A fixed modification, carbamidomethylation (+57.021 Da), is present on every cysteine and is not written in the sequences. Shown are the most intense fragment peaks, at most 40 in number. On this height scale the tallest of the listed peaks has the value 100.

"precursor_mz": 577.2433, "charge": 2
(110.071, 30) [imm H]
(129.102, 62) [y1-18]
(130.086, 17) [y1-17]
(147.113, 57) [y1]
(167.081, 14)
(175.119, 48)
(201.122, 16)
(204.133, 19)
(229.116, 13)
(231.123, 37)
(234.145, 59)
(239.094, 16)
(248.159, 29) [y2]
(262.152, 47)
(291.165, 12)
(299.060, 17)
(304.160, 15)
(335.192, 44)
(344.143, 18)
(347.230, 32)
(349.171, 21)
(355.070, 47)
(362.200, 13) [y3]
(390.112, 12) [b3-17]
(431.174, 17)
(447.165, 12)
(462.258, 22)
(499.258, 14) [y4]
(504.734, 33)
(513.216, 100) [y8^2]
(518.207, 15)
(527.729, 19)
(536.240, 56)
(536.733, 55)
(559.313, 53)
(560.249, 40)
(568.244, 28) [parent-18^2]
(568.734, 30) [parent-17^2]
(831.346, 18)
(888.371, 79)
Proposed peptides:
* QMM(ox)TM(ox)HNTK | 90%
* QM(ox)MTM(ox)HNTK | 5%
The peaks do not settle the modification site.
Modifications: oxidation on M3 and oxidation on M5
Elemental formula: C44H76N14O16S3
Monoisotopic mass: 1152.4726 Da
Error: -0.5 ppm
Intensity explained: 30%
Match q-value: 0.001
From protein: ATP synthase F(0) complex subunit a (MT-ATP6, P00846)
Species: Homo sapiens
Precursor neutral mass: 1152.472 Da

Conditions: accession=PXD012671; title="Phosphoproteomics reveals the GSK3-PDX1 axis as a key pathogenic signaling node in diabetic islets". Species listed for the study: Homo sapiens and Mus musculus. Sample details: material: pancreatic islets. enzyme=trypsin. For these measurements the instrument was Q Exactive and fragmentation was done by HCD.